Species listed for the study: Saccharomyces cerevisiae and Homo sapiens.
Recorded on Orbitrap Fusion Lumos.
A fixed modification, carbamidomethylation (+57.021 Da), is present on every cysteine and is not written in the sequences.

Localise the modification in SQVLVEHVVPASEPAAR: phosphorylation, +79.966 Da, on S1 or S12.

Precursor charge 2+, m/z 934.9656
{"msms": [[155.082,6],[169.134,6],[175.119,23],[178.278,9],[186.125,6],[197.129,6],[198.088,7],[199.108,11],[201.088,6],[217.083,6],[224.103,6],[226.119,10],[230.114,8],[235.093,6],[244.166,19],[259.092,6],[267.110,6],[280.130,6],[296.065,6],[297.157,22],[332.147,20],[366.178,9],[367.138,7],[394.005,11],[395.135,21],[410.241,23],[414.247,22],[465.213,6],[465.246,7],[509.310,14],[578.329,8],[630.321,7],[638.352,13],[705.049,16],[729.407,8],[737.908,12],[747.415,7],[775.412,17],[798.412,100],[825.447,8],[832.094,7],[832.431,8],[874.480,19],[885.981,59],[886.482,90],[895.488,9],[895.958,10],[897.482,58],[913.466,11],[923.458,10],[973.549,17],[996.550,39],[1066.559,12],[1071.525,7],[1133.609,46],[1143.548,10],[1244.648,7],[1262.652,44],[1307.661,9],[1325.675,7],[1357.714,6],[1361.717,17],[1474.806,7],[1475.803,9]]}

y(8) at 798.412, y(9) at 897.482 and y(11) at 1133.609 can be explained by S1 but not by S12. S1 is the modified position, so the peptide reads S[+79.9663]QVLVEHVVPASEPAAR.

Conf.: firm, 99%
Fragment assignments: 175.119 [y(1)], 414.247 [y(4)], 630.321 [y(6)], 798.412 [y(8)], 897.482 [y(9)], 996.550 [y(10)], 1133.609 [y(11)], 1262.652 [y(12)], 1361.717 [y(13)], 1474.806 [y(14)], 737.908 [y(14)++], 296.065 [b(2)], 395.135 [b(3)], 1071.525 [b(9)], 1244.648 [y(12)-H2O], 198.088 [b(2)-H3PO4], 297.157 [b(3)-H3PO4], 410.241 [b(4)-H3PO4], 509.310 [b(5)-H3PO4], 638.352 [b(6)-H3PO4], 775.412 [b(7)-H3PO4], 874.480 [b(8)-H3PO4], 973.549 [b(9)-H3PO4], 1357.714 [b(13)-H3PO4], 367.138 [a(3)], 885.981 [p-H3PO4++], 169.134 [internal VP-CO], 197.129 [internal VP], 217.083 [internal SE], 267.110 [internal EH], 366.178 [internal VEH], 465.246 [internal VEHV], 886.482 [p-H3PO4++ iso1], 1475.803 [y(14) iso1]